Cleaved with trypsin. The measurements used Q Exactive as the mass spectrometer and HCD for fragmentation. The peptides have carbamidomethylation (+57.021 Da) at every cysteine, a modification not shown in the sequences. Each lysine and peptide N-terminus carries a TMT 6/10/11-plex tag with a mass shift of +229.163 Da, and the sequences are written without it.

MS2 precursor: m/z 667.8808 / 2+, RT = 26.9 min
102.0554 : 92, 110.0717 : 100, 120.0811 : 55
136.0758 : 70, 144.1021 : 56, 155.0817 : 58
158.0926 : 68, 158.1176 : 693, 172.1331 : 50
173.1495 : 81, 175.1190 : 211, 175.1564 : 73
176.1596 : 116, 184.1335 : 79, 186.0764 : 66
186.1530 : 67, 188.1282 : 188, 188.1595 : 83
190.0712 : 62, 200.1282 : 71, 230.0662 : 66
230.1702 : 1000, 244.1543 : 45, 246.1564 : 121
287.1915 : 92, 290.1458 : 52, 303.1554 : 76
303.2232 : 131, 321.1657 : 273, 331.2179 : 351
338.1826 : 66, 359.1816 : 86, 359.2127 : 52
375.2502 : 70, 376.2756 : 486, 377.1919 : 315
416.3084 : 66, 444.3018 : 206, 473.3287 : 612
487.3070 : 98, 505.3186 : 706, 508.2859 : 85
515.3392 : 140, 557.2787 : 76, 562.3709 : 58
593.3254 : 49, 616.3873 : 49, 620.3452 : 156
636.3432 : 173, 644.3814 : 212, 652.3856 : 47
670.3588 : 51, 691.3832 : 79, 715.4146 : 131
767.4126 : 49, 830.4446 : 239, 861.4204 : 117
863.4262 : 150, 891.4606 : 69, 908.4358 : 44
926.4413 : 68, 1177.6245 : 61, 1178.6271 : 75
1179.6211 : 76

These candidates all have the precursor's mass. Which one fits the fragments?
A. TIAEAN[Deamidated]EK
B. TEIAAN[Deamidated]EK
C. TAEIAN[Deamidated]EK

A = TIAEAN[Deamidated]EK. Per candidate, the matched b and y ions number 11 for A, 8 for B and 8 for C.

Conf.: 0.99
Annotated peaks:
imm E	102.0554
whole tag	230.1702
a1	303.2232
b1	331.2179
y1	376.2756
a2	416.3084
b2	444.3018
y2-H2O	487.3070
y2	505.3186
b3	515.3392
a4	616.3873
y3	620.3452
b4	644.3814
y4	691.3832
b5	715.4146
b6	830.4446
y6	891.4606